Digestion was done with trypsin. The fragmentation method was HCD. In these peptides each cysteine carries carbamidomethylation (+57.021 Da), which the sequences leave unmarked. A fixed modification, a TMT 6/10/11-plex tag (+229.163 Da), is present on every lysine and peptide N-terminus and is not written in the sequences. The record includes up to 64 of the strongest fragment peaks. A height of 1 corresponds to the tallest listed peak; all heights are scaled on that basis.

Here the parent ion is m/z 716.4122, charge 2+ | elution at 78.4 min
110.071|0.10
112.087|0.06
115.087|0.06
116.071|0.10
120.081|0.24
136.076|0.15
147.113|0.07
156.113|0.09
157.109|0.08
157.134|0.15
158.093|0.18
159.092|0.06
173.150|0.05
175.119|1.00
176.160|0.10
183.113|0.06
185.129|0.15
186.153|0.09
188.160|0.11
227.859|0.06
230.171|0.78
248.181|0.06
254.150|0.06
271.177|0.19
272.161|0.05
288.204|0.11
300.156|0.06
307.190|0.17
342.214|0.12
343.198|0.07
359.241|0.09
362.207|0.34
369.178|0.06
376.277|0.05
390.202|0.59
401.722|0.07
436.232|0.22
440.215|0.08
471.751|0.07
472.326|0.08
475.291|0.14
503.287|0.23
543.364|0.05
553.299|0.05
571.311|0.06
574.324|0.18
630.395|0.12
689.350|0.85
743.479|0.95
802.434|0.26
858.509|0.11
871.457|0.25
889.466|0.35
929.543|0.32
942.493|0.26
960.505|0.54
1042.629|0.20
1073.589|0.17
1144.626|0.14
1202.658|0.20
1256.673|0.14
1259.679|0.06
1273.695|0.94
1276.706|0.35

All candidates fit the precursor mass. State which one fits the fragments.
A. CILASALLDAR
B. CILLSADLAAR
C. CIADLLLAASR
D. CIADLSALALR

D, that is, CIADLSALALR. Matched b and y ion counts: 5 for A, 5 for B, 11 for C and 19 for D.

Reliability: 99%
Fragment annotation:
ion	m/z
imm R-NH3	112.09
y1-H2O	157.11
int. IA-CO	157.13
y1-NH3	158.09
y1	175.12
int. IA	185.13
intact tag	230.17
int. LSA-H2O	254.15
y2-NH3	271.18
int. LSA	272.16
y2	288.20
int. IAD	300.16
y6-NH3²⁺	307.19
y3-NH3	342.21
int. SALA	343.20
y3	359.24
a1	362.21
b1	390.20
y4	472.33
a2	475.29
b2	503.29
y5	543.36
b3	574.32
y6	630.40
b4	689.35
y7	743.48
b5	802.43
y8	858.51
b6-H2O	871.46
b6	889.47
y9	929.54
b7-H2O	942.49
b7	960.51
y10	1042.63
b8	1073.59
b9	1144.63